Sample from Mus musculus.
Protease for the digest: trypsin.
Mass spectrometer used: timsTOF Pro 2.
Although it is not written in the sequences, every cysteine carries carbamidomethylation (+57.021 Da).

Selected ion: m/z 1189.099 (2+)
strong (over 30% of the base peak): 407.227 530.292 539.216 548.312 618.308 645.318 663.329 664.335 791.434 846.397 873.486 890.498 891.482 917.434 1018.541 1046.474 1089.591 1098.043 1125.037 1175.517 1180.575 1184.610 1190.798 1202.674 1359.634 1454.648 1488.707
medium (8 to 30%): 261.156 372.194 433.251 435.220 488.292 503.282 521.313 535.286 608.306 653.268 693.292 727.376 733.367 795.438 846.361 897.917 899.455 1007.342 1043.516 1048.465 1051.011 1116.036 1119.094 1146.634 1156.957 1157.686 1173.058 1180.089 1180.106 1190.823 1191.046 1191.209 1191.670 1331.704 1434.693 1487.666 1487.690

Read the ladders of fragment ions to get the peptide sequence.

With m/z 1189.099 and charge 2+, the precursor has a neutral mass of 2376.183 Da.

y ions in order from the C-terminus, measured from water plus a proton (19.018):
y2 261.156: +242.138 = possibly E + L/I, or K + N (order not shown)
y4 503.282: +242.126 = possibly E + L/I, or K + N (order not shown)
y5 618.308: +115.026 = D
y7 846.397: +228.089 = possibly M + P, or N + N (order not shown)
y8 917.434: +71.037 = A
y9 1046.474: +129.040 = E
y10 1175.517: +129.043 = E
y12 1359.634: +184.117 = possibly A + L/I (order not shown)
y13 1487.690: +128.056 = Q
Delta mass, final y ion to intact peptide (MH+): 889.50 = an unassigned stretch

b series | from N-terminus | start H+ (1.007):
b 435.220: +434.213 = an unassigned stretch
b 548.312: +113.092 = L/I
b 663.329: +115.017 = D
b 791.434: +128.105 = K
b 890.498: +99.064 = V
b 1018.541: +128.043 = Q
b 1089.591: +71.050 = A
b 1202.674: +113.083 = L/I
b 1331.704: +129.030 = E

These steps get as far as [gap 434.213]LDKVQALEEA[gap 228.089]D[gap 242.126][gap 242.138], leaving the gaps open. L is written for L/I.

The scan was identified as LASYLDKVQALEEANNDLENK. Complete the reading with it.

LASY accounts for the 434.213 gap (calc. 434.217).
NN accounts for the 228.089 gap (calc. 228.086).
LE accounts for the 242.126 gap (calc. 242.127).
NK accounts for the 242.138 gap (calc. 242.138).
Peptide mass: 2376.181 Da (calculated).

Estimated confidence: 99%
Identified fragments: [(261.16, "y2+"), (372.19, "y3-H2O+"), (407.23, "a4+"), (435.22, "b4+"), (503.28, "y4+"), (530.29, "b5-H2O+"), (548.31, "b5+"), (618.31, "y5+"), (645.32, "b6-H2O+"), (663.33, "b6+"), (791.43, "b7+"), (846.40, "y7+"), (873.49, "b8-NH3+"), (890.50, "b8+"), (917.43, "y8+"), (1018.54, "b9+"), (1046.47, "y9+"), (1089.59, "b10+"), (1116.04, "b20++"), (1175.52, "y10+"), (1180.09, "parent-H2O++"), (1180.58, "parent-NH3++"), (1202.67, "b11+"), (1331.70, "b12+"), (1359.63, "y12+"), (1487.69, "y13+")]